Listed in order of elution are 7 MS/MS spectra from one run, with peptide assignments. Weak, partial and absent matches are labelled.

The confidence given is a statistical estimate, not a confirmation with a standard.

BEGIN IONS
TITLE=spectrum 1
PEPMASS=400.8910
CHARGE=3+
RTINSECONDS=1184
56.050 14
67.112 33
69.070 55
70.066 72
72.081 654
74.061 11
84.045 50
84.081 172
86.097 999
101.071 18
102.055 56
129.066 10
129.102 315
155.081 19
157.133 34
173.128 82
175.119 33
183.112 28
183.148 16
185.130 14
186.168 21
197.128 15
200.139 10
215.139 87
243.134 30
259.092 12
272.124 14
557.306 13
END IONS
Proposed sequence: IEEVIENAKR (60%)
Neutral mass: 1199.651 Da
Marked peaks:
86.097 → immonium L/I
72.081 → immonium V
84.081 → immonium K-NH3
215.139 → a2
102.055 → immonium E
84.045 → immonium E-H2O
175.119 → y1
243.134 → b2
259.092 → int EE
200.139 → int AK

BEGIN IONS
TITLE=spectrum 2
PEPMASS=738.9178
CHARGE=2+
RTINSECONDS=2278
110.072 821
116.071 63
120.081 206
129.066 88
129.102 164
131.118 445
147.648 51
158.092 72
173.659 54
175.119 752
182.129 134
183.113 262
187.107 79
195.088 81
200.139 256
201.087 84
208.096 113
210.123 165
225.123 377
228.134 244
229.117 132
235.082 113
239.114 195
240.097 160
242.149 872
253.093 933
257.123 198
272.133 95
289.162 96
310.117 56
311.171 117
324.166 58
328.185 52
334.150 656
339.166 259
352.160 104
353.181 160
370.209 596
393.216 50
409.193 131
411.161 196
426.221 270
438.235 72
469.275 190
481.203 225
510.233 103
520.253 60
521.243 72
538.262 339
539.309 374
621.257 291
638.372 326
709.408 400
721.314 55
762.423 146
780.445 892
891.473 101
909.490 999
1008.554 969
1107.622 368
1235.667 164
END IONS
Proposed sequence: LQQVVEAAVLHNR (99%)
Neutral mass: 1475.821 Da
Marked peaks:
909.490 → y8
1008.554 → y9
780.445 → y7
242.149 → b2
110.072 → immonium H
175.119 → y1
370.209 → b3
709.408 → y6
225.123 → b2-NH3
539.309 → y4
1107.622 → y10
638.372 → y5
426.221 → y3
200.139 → int QV-CO
228.134 → int QV
257.123 → int QQ
469.275 → b4
353.181 → b3-NH3
229.117 → int VE
409.193 → y3-NH3
891.473 → y8-H2O
289.162 → y2
272.133 → y2-NH3
201.087 → int EA
158.092 → y1-NH3
328.185 → int VVE

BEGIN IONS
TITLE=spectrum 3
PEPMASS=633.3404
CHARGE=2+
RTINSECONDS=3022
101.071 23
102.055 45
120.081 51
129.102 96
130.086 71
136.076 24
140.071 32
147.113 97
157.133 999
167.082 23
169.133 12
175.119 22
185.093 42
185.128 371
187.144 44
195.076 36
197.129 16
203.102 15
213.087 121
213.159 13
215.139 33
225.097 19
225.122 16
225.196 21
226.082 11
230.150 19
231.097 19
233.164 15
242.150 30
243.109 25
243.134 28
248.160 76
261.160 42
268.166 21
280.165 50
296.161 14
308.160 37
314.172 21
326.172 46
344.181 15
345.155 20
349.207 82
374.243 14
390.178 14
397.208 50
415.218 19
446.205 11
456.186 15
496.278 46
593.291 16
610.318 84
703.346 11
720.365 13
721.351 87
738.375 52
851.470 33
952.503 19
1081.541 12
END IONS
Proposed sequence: ALETIQNFTTK (99%)
Neutral mass: 1264.666 Da
Marked peaks:
157.133 → a2
185.128 → b2
213.087 → int ET-H2O
147.113 → y1
129.102 → y1-H2O
721.351 → y6-NH3
610.318 → y5
349.207 → y3
248.160 → y2
130.086 → y1-NH3
738.375 → y6
120.081 → immonium F
397.208 → b4-H2O
326.172 → int LET-H2O
496.278 → y4
102.055 → immonium E
187.144 → int TI-CO
185.093 → int TT-H2O
215.139 → int TI
851.470 → y7
242.150 → int IQ
243.134 → int LE
243.109 → int QN
101.071 → immonium Q
314.172 → b3
230.150 → y2-H2O
952.503 → y8
415.218 → b4
231.097 → int ET
197.129 → int TI-H2O
593.291 → y5-NH3
225.122 → int LE-H2O
203.102 → int TT
344.181 → int LET
296.161 → b3-H2O
390.178 → int QNF
720.365 → y6-H2O
1081.541 → y9

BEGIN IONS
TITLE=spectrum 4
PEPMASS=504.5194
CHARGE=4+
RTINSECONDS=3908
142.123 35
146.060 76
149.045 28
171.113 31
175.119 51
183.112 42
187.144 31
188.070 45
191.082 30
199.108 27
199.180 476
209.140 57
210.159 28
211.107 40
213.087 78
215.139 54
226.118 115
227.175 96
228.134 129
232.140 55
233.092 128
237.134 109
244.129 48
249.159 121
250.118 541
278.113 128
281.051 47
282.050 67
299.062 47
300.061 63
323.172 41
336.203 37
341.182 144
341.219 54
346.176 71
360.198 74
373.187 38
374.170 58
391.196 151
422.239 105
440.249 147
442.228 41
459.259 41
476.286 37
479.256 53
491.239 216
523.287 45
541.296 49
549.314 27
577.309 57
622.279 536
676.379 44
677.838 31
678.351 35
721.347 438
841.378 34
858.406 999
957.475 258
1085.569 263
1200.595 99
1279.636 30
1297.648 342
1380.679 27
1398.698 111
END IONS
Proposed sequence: LLNYITPDKVHVMMQGR (99%)
Neutral mass: 2014.048 Da
Marked peaks:
858.406 → y7
250.118 → int NY-CO
622.279 → y5
199.180 → a2
721.347 → y6
1297.648 → y11
1085.569 → y9
957.475 → y8
491.239 → y4
391.196 → int LNY
440.249 → int PDKV
341.182 → int PDK
228.134 → int LN
278.113 → int NY
1398.698 → y12
237.134 → int VH
1200.595 → y10
227.175 → b2
213.087 → int PD
360.198 → y3
577.309 → int PDKVH
209.140 → int VH-CO
232.140 → y2
341.219 → b3
215.139 → int IT
175.119 → y1
244.129 → int DK
676.379 → int PDKVHV
442.228 → int TPDK
336.203 → int VHV
841.378 → y7-NH3
171.113 → int TP-CO
187.144 → int IT-CO
1279.636 → y11-H2O
199.108 → int TP
1380.679 → y12-H2O

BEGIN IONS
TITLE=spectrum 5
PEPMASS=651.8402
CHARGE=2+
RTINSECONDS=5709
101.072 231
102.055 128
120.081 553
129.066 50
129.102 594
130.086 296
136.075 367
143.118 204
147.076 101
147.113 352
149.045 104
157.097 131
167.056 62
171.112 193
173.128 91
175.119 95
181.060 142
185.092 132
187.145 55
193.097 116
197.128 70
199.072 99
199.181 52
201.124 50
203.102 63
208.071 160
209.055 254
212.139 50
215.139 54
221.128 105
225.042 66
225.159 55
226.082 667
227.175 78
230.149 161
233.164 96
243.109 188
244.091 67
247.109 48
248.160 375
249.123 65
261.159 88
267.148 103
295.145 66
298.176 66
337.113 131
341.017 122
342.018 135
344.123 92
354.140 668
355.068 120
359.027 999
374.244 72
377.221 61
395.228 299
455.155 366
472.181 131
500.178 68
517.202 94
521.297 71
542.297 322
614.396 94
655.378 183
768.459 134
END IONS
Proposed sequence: ENQYLLFFTK (99%)
Neutral mass: 1301.666 Da
Marked peaks:
354.140 → b3-H2O
226.082 → b2-H2O
129.102 → y1-H2O
120.081 → immonium F
248.160 → y2
136.075 → immonium Y
147.113 → y1
542.297 → y4
395.228 → y3
130.086 → y1-NH3
101.072 → immonium Q
243.109 → int NQ
655.378 → y5
230.149 → y2-H2O
768.459 → y6
102.055 → a1
221.128 → int FT-CO
267.148 → int FF-CO
233.164 → int LF-CO
517.202 → b4-H2O
261.159 → int LF
227.175 → int LL
374.244 → int LLF
521.297 → y8-H2O++
244.091 → b2
295.145 → int FF
249.123 → int FT
377.221 → y3-H2O
199.181 → int LL-CO

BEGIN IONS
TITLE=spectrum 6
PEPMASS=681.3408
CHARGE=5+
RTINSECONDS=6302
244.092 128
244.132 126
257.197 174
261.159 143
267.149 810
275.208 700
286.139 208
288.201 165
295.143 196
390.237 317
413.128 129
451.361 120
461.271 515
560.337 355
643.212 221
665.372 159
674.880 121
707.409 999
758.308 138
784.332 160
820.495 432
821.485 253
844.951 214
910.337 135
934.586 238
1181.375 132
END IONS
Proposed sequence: FFNEDEQKQFAEALQTEEGDLLLFVADKK (90%)
Neutral mass: 3401.668 Da
Marked peaks:
707.409 → y6
267.149 → a2
275.208 → y2
461.271 → y4
820.495 → y7
560.337 → y5
390.237 → y3
844.951 → y15-NH3++
286.139 → int GDL
295.143 → b2
257.197 → y2-H2O
784.332 → b13-NH3++
665.372 → y12-H2O++
261.159 → int LF
244.092 → int NE

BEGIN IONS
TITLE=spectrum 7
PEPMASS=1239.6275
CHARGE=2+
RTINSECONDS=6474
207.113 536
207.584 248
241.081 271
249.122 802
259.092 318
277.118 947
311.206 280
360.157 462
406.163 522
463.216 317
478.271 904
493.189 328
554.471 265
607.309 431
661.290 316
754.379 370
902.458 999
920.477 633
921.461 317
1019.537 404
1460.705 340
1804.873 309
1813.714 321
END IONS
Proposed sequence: VSFEESKLVENFTTIFETMVK (90%)
Neutral mass: 2477.240 Da
Marked peaks:
902.458 → b8-H2O
277.118 → int FE
478.271 → y4
249.122 → int FT
920.477 → b8
406.163 → int FEE
607.309 → y5
1019.537 → b9
754.379 → y6
493.189 → int SFEE
259.092 → int EE
463.216 → b4
661.290 → b6-H2O
241.081 → int EE-H2O

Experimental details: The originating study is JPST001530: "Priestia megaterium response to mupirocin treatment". The specimen is from Priestia megaterium NBRC 15308 = ATCC 14581. Sample details: strain: NBRC 15308 (ATCC 14581). Digestion enzyme: trypsin. Mass spectrometer: Q Exactive.